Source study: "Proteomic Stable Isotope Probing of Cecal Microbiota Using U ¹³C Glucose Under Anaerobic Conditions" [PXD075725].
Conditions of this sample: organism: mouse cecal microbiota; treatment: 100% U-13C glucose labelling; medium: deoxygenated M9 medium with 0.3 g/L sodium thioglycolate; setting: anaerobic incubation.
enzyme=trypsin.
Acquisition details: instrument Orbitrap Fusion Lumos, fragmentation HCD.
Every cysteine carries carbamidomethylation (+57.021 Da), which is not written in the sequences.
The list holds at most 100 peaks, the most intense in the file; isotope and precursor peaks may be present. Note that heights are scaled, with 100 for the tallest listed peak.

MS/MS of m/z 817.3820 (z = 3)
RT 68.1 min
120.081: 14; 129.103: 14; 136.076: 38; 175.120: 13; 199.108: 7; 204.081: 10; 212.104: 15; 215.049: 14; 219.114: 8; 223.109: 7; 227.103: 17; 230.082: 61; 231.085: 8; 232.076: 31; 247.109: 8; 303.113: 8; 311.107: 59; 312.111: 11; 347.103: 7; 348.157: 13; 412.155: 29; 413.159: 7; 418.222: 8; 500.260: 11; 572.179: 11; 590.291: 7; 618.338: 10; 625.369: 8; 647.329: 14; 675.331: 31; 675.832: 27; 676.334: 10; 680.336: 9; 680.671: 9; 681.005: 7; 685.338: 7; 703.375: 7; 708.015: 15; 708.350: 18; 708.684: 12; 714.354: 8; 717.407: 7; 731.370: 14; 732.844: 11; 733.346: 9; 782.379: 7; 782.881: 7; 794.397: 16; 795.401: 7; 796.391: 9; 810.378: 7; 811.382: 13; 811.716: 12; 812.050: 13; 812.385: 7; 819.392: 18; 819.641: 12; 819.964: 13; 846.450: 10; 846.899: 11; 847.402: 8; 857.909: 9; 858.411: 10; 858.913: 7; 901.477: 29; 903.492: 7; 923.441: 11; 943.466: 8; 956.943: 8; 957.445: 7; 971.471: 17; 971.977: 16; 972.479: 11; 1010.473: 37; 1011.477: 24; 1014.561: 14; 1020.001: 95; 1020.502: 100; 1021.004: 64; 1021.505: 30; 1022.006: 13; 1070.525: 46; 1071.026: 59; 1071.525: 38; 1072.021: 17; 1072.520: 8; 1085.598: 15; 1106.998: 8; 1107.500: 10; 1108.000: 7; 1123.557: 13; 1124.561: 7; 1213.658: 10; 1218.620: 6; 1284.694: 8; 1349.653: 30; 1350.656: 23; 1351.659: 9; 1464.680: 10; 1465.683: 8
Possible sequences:
1) YM(+15.99)TPGGIFDAYDEKEVTVWGR, near certain, 99%
Mods: oxidation on M2; Calculated mass: 2449.1260 Da; Mass error: -0.8 ppm; Intensity explained: 50%; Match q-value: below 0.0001; Observed mass: 2449.124 Da; Order taken from the database: Y1-M2, G5-I7, F8-Y11, D12-K14, T17-V18, W19-G20
Annotated peaks: Imm-F = 120.081; Imm-Y = 136.076; y1 = 175.120; internal PGG = 212.104; b2-CH4SO = 247.109; b2 = 311.107; b2 13C = 312.111; b3-CH4SO = 348.157; b3 = 412.155; b3 13C = 413.159; y3 = 418.222; y4-NH3 = 500.260; y5 = 618.338; y18(3+) = 680.336; y18(3+) 13C = 680.671; y18(3+) 13C2 = 681.005; y6 = 717.407; prec-H2O(3+) = 811.382; prec-H2O(3+) 13C = 811.716; prec-H2O(3+) 13C2 = 812.050; prec-H2O(3+) 13C3 = 812.385; y7 = 846.450; y14(2+) = 857.909; y14(2+) 13C = 858.411; y14(2+) 13C2 = 858.913; y17(2+) = 971.471; y17(2+) 13C = 971.977; y17(2+) 13C2 = 972.479; y18(2+) = 1020.001; y18(2+) 13C = 1020.502; y18(2+) 13C2 = 1021.004; y18(2+) 13C3 = 1021.505; y19(2+) = 1070.525; y19(2+) 13C = 1071.026; y19(2+) 13C2 = 1071.525; y19(2+) 13C3 = 1072.021; y10 = 1218.620